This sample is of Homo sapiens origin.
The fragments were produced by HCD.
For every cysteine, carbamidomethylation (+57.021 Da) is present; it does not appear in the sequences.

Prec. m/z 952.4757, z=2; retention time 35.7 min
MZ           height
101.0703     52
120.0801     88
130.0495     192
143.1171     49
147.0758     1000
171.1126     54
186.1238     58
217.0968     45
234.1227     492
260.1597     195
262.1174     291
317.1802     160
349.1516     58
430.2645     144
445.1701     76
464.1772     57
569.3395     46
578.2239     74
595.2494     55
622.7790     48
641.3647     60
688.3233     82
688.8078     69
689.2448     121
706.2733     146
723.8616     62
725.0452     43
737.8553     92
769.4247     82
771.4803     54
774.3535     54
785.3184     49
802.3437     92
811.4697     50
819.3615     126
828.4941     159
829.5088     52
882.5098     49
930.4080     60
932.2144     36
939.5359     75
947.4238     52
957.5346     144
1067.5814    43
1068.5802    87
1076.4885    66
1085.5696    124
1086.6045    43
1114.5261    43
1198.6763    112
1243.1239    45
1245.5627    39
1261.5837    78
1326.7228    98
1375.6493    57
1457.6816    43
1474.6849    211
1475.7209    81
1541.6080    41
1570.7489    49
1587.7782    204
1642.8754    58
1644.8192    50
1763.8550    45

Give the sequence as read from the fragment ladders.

The precursor m/z of 952.4757 at charge 2+ translates to a neutral mass of 1902.937 Da.

y ions in order from the C-terminus, measured from water plus a proton (19.018):
y1 147.0758: +128.0580 = Q
y2 260.1597: +113.0839 = L/I
y3 317.1802: +57.0205 = G
y4 430.2645: +113.0843 = L/I
y? 771.4803: +341.2158 = a gap that this step does not resolve
y? 828.4941: +57.0138 = G
y? 957.5346: +129.0405 = E
y? 1198.6763: +241.1417 = perhaps L/I + Q (order unknown)
y? 1326.7228: +128.0465 = Q
Whole peptide (MH+) minus the last y ion: 577.22 = a gap that this step does not resolve

b fragments, read from the N-terminus, starting with one proton (1.007):
b2 262.1174: +261.1101 = perhaps F + N (order unknown)
b3 349.1516: +87.0342 = S
b4 464.1772: +115.0256 = D
b5 578.2239: +114.0467 = N
b6 706.2733: +128.0494 = Q
b7 819.3615: +113.0882 = L/I
b8 947.4238: +128.0623 = Q
b? 1261.5837: +314.1599 = perhaps K + W (order unknown)
b? 1474.6849: +213.1012 = perhaps N + V (order unknown)
b? 1587.7782: +113.0933 = L/I
b? 1644.8192: +57.0410 = G
MH+ minus water minus the last b ion: 241.11 = a gap that this step does not resolve

Across the two ladders, b 1261.5837 to the complement of y 771.4803: 128.11 = K

Combined: {261.1101}SDNQLQEGK{213.1012}LGLQ. These steps give only the mass of each gap. L is written for L/I.

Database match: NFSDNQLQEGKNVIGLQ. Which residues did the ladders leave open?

The gap of 261.1101 is NF, calculated 261.111.
The gap of 213.1012 is NV, calculated 213.111.
The peptide's calculated mass is 1902.944 Da.

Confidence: 0.99
Assigned peaks:
* 101.0703 = imm. Q
* 120.0801 = imm. F
* 130.0495 = y1-NH3
* 143.1171 = int(IG-CO)
* 147.0758 = y1
* 171.1126 = int(IG)
* 186.1238 = int(GK)
* 234.1227 = a2
* 260.1597 = y2
* 262.1174 = b2
* 317.1802 = y3
* 349.1516 = b3
* 430.2645 = y4
* 445.1701 = int(SDNQ)
* 464.1772 = b4
* 578.2239 = b5
* 622.7790 = b11-NH3 2+
* 688.3233 = b12 2+
* 689.2448 = b6-NH3
* 706.2733 = b6
* 737.8553 = b13 2+
* 771.4803 = y7
* 802.3437 = b7-NH3
* 811.4697 = y8-NH3
* 819.3615 = b7
* 828.4941 = y8
* 930.4080 = b8-NH3
* 939.5359 = y9-H2O
* 947.4238 = b8
* 957.5346 = y9
* 1067.5814 = y10-H2O
* 1068.5802 = y10-NH3
* 1198.6763 = y11
* 1261.5837 = b11
* 1326.7228 = y12
* 1375.6493 = b12
* 1457.6816 = b13-NH3
* 1474.6849 = b13
* 1570.7489 = b14-NH3
* 1587.7782 = b14
* 1644.8192 = b15